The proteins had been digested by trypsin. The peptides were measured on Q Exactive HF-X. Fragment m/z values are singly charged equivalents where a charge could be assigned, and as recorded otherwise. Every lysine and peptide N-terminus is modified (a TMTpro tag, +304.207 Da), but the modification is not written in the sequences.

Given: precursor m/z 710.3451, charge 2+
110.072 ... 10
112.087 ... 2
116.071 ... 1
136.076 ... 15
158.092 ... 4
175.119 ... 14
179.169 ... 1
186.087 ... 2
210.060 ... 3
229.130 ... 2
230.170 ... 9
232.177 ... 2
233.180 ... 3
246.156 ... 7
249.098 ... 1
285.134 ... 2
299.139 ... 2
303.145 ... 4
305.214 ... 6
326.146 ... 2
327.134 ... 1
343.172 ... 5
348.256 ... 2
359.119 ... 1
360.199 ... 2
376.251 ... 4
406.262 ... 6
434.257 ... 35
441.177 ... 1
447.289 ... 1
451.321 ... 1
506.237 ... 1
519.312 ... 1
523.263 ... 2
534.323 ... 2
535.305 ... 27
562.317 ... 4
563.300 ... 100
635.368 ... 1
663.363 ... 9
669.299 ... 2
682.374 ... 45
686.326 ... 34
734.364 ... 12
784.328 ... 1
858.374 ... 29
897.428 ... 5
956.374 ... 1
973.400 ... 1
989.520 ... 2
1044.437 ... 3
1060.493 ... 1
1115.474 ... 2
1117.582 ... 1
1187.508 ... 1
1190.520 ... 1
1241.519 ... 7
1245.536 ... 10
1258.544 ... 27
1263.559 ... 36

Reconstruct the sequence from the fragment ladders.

Neutral mass 1418.676 Da (precursor m/z 710.3451, 2+).

y ladder, starting at 19.018 for water plus a proton, read from the C-terminus:
y1 175.119: +156.101 = R
y2 246.156: +71.037 = A
y3 360.199: +114.043 = N
y4 523.263: +163.064 = Y
y5 686.326: +163.063 = Y
y7 858.374: +172.048 = maybe D + G; order not shown
y8 973.400: +115.026 = D
y9 1044.437: +71.037 = A
Difference between MH+ and the last y ion: 375.25 = A with the terminal +304.21

The b series is read from the N-terminus and starts from a proton (1.007):
b1 376.251: +375.244 = A with the terminal +304.21
b2 447.289: +71.038 = A
b3 562.317: +115.028 = D
b5 734.364: +172.047 = maybe D + G; order not shown
b6 897.428: +163.064 = Y
b7 1060.493: +163.065 = Y
Taking water and the last b ion from MH+ leaves 341.18 = a gap of unknown composition

These singly charged ions give only part of the sequence: AAD<gap 172.047>YYNAR.

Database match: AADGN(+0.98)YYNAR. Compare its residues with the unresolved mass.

172.047 Da is GN(+0.98), whose residues add up to 172.048.
Total: 1418.675 Da calculated, 1418.676 Da from the precursor.

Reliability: 99%
Identified fragments: [(686.326, "y_5+"), (858.374, "y_7+"), (136.076, "imm(Y)"), (175.119, "y_1+"), (734.364, "b_5+"), (246.156, "y_2+"), (305.214, "tag ion"), (897.428, "b_6+"), (343.172, "y_3-NH3+"), (562.317, "b_3+"), (158.092, "y_1-NH3+"), (376.251, "b_1+"), (1044.437, "y_9+"), (229.130, "y_2-NH3+"), (534.323, "a_3+"), (112.087, "imm(R-NH3)"), (348.256, "a_1+"), (669.299, "y_5-NH3+"), (523.263, "y_4+"), (360.199, "y_3+"), (973.400, "y_8+"), (359.119, "int ADGN(+0.98)"), (506.237, "y_4-NH3+"), (1060.493, "b_7+"), (784.328, "y_6-NH3+"), (447.289, "b_2+"), (441.177, "int YYN"), (956.374, "y_8-NH3+")]